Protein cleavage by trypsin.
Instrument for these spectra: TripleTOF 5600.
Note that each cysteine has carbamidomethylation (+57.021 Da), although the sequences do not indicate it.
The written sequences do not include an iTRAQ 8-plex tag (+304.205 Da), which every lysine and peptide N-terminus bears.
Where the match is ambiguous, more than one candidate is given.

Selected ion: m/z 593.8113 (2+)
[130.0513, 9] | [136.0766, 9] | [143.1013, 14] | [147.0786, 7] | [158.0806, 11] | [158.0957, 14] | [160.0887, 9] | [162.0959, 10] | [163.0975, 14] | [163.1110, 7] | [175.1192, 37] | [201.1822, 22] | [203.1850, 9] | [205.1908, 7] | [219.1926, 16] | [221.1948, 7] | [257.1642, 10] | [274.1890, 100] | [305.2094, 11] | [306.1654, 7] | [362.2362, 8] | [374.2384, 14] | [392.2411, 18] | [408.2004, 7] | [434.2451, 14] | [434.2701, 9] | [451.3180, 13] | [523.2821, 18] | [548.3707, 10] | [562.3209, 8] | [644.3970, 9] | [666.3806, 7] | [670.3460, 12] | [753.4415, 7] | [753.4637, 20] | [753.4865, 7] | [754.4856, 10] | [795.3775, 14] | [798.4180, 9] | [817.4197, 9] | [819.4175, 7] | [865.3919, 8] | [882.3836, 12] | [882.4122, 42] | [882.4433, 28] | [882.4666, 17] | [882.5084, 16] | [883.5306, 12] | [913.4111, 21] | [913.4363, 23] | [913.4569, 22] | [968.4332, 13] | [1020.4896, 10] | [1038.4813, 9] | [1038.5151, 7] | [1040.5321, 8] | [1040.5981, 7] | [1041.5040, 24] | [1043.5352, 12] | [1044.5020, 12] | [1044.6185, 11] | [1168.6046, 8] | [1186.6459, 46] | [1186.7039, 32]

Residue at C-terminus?
It is arginine (R).

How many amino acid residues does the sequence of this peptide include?
A total of 7 residues.

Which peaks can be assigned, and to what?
[(175.1192, "y1"), (257.1642, "y2-NH3"), (274.1890, "y2"), (305.2094, "tag ion"), (392.2411, "b1"), (523.2821, "b2"), (670.3460, "b3"), (795.3775, "y6"), (798.4180, "b4"), (913.4363, "b5")]

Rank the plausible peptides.
SMFQDVR [near certain]

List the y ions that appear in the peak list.
y1, y2 and y6.

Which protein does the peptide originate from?
Cytosolic purine 5'-nucleotidase (NT5C2, A0ABI7W0A3), residues 231 to 237.